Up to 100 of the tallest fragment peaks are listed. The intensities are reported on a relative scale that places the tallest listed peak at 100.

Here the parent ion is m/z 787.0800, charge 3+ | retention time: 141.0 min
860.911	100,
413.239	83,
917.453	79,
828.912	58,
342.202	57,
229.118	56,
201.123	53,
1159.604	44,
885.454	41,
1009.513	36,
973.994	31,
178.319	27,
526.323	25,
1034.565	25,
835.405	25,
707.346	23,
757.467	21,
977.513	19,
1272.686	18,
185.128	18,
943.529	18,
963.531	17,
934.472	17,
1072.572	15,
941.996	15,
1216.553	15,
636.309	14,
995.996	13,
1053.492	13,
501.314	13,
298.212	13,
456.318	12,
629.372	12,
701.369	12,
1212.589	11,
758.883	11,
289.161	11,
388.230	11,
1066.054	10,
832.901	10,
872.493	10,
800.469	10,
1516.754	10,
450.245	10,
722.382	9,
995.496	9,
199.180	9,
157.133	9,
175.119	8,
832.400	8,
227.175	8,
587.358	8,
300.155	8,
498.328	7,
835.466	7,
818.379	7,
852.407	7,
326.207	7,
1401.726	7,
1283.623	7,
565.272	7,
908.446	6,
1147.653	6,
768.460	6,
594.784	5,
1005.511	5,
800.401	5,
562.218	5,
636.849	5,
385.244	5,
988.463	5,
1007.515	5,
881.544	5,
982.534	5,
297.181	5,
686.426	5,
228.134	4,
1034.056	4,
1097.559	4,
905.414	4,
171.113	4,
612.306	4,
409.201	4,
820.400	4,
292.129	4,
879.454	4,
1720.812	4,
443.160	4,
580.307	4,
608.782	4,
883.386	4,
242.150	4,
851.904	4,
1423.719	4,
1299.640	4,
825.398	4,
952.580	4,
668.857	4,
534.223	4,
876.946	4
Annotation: y1 (175.119), y2 (289.161), y3 (388.230), y4 (501.314), y5 (629.372), y6 (757.467), y7 (872.493), y8 (943.529), y9 (1072.572), y10 (1159.604), y10 2+ (580.307), y11 (1272.686), y11 2+ (636.849), y12 (1401.726), y12 2+ (701.369), y13 (1516.754), y13 2+ (758.883), y14 2+ (832.400), y15 (1720.812), y15 2+ (860.911), y16 2+ (917.453), y17 2+ (973.994), y18 2+ (1009.513), y19 2+ (1066.054), b2 (229.118), b3 (342.202), b4 (413.239), b5 (526.323), y14-CH4SO 2+ (800.401), y15-CH4SO 2+ (828.912), y15-H2O 2+ (851.904), y16-CH4SO 2+ (885.454), y16-H2O 2+ (908.446), y17-CH4SO 2+ (941.996), y18-CH4SO 2+ (977.513), y19-CH4SO 2+ (1034.056), a2 (201.123), a4 (385.244), a5 (498.328), internal-IA-CO (157.133), internal-LG (171.113), internal-IA (185.128), internal-II-CO (199.180), internal-II (227.175), internal-QL (242.150), internal-IIA (298.212), y14 2+ isotope (832.901), y15-H2O 2+ isotope (852.407)
Top candidate: DIIAILGM[+15.9949]DELSEADKQLVNR, probability 99%
Formula: C100H171N27O36S
Monoisotopic mass: 2358.2101 Da
Precursor error: +3.4 ppm
Share of listed intensity explained: 70%
Backbone bonds with an ion: 19 of 20
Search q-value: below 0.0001
Neutral mass: 2358.218 Da
Residues the ladder does not order: D1-I2

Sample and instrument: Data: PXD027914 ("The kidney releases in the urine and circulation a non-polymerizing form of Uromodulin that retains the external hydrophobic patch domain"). Experimental condition: organism: Homo sapiens; method: Orbitrap Fusion Lumos, trypsin digest, EThcD. Protease: trypsin. Fragmentation used: HCD.